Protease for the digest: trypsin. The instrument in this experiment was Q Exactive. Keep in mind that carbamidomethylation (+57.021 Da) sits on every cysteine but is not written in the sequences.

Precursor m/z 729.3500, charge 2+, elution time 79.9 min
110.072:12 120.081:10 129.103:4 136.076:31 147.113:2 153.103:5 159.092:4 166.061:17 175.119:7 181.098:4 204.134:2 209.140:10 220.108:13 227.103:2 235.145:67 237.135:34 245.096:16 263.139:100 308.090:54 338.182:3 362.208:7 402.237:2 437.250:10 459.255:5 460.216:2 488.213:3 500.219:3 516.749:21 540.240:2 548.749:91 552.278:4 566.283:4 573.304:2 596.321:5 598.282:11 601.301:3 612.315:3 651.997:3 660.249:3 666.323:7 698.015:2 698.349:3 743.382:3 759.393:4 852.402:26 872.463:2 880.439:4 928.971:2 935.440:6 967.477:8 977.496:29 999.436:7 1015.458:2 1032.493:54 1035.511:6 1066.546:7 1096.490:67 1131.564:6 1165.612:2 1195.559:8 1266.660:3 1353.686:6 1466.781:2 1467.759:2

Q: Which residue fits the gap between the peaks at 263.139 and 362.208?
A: Subtraction gives 99.069, which matches the residue mass of valine (V) (99.068).

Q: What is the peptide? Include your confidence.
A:
- YVVPM[Oxidation]WNDVYR, secure, 99%

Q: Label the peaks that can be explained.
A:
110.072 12 ?
120.081 10 ?
129.103 4 ?
136.076 31 imm. Y
147.113 2 ?
153.103 5 ?
159.092 4 imm. W
166.061 17 ?
175.119 7 y1
181.098 4 ?
204.134 2 ?
209.140 10 ?
220.108 13 ?
227.103 2 ?
235.145 67 a2
237.135 34 ?
245.096 16 internal PM[Oxidation]
263.139 100 b2
308.090 54 ?
338.182 3 y2
362.208 7 b3
402.237 2 ?
437.250 10 y3
459.255 5 ?
460.216 2 ?
488.213 3 ?
500.219 3 y7++
516.749 21 y8-CH4SO++
540.240 2 y8-NH3++
548.749 91 y8++
552.278 4 y4
566.283 4 y9-CH4SO++
573.304 2 ?
596.321 5 ?
598.282 11 y9++
601.301 3 ?
612.315 3 ?
651.997 3 ?
660.249 3 internal PM[Oxidation]WND
666.323 7 y5
698.015 2 ?
698.349 3 ?
743.382 3 ?
759.393 4 ?
852.402 26 y6
872.463 2 ?
880.439 4 ?
928.971 2 ?
935.440 6 y7-CH4SO
967.477 8 ?
977.496 29 ?
999.436 7 y7
1015.458 2 ?
1032.493 54 y8-CH4SO
1035.511 6 ?
1066.546 7 ?
1096.490 67 y8
1131.564 6 y9-CH4SO
1165.612 2 ?
1195.559 8 y9
1266.660 3 ?
1353.686 6 ?
1466.781 2 ?
1467.759 2 ?

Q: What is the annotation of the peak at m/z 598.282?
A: m/z 598.282: y9++, the last 9 residues (VPMWNDVYR), charge 2+.